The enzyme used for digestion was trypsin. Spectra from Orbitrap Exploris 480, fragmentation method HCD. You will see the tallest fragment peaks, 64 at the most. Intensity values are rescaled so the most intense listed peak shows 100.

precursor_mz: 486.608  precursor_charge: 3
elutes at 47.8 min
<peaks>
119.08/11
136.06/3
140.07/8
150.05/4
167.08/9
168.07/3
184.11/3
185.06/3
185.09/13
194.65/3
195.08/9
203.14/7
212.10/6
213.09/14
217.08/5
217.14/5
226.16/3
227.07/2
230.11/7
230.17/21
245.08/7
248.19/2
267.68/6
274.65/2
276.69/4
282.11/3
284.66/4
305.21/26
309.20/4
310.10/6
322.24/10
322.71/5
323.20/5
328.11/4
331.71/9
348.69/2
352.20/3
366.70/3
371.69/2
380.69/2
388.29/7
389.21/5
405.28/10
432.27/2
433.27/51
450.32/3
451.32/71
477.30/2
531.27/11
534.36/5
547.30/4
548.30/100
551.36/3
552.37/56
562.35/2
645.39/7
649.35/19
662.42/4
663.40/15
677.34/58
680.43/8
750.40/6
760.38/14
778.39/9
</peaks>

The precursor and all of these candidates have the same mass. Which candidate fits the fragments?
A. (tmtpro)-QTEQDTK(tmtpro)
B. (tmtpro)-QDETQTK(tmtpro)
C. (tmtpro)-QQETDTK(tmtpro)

Answer: B
The counts of b and y ions that match are 5 for A, 9 for B and 5 for C.

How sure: 99%
Fragment ions: y1 +K(tmtpro) = 451.32; y1++ = 226.16; y2 +T = 552.37; y2++ = 276.69; y3 +Q = 680.43; b1 +(tmtpro)-Q = 433.27; b2 +D = 548.30; b3 +E = 677.34; b4 +T = 778.39; y2-H2O = 534.36; y2-H2O++ = 267.68; y3-H2O = 662.42; y3-NH3 = 663.40; y3-H2O++ = 331.71; b2-NH3 = 531.27; b4-H2O = 760.38; a1 = 405.28; a3 = 649.35; a4 = 750.40; internal-TQ-H2O = 212.10; internal-DE-CO = 217.08; internal-DE-H2O = 227.07; internal-TQ = 230.11; internal-DE = 245.08; cleaved tag = 305.21